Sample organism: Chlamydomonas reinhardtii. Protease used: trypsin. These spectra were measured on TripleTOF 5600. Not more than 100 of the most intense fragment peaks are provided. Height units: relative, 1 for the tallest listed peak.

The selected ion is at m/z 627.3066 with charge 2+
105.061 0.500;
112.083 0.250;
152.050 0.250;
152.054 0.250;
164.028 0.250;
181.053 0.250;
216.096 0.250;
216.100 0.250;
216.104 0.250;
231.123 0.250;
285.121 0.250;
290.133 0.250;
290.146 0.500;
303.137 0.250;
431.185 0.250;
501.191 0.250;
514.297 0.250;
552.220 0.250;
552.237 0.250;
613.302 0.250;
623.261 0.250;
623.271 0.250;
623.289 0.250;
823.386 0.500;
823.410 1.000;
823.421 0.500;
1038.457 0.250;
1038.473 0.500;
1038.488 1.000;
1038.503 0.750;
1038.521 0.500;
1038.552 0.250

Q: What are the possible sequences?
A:
#1 SQSQSLAFDDR	good

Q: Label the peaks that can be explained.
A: [(216.096, "b_2"), (285.121, "b_3-H2O"), (290.146, "y_2"), (303.137, "y_5-H2O++"), (431.185, "b_4"), (501.191, "b_5-NH3"), (552.237, "y_4"), (623.271, "y_5"), (823.386, "y_7"), (1038.488, "y_9")]

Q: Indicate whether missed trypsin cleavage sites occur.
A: No missed cleavages.

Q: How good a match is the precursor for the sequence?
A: The m/z calculates to 627.2915, so the error is +24.1 ppm.